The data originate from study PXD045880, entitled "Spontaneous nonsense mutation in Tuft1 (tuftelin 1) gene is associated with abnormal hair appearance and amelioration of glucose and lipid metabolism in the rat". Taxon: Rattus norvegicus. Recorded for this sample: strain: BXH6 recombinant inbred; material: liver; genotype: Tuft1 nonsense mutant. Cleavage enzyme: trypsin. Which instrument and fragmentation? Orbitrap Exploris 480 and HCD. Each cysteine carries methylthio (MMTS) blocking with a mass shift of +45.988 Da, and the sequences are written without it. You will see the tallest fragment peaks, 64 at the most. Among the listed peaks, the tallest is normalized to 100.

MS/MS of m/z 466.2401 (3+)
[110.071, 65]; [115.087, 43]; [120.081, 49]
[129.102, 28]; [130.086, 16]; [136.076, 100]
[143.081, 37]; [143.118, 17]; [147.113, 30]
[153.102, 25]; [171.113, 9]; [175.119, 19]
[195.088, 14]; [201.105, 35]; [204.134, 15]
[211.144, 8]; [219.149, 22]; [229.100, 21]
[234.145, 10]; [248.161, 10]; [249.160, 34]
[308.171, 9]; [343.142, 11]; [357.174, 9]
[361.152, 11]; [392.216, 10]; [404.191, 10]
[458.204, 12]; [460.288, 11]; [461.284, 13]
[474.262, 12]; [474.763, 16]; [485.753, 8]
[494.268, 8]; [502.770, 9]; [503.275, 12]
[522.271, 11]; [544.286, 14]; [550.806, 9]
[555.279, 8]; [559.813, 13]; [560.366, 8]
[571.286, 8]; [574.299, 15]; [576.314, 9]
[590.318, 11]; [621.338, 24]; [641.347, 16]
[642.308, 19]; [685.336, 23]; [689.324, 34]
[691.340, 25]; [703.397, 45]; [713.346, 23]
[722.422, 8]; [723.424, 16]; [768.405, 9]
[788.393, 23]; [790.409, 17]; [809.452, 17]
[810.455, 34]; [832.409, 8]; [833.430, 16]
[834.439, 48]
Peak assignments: y1-18 at 129.102; y1-17 at 130.086; immonium Y at 136.076; y1 at 147.113; y2 at 234.145; b3-18 at 343.142; y7^2+ at 357.174; b3 at 361.152; y4 at 392.216; b4 at 458.204; y5 at 555.279; b5 at 571.286; y11-17^2+ at 574.299; y6 at 642.308; y7 at 713.346
Putative peptide: MTQPLIASYSASK
Confidence in the match: 0.90
Molecular formula: C61H101N15O20S | Calculated monoisotopic mass: 1395.7068 Da | Precursor mass error: -6.0 ppm | Explained intensity: 24% | Bond coverage: 9 of 12 | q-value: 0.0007 | Measured neutral mass: 1395.698 Da | Residues the ladder does not order: M1-Q3, S10-A11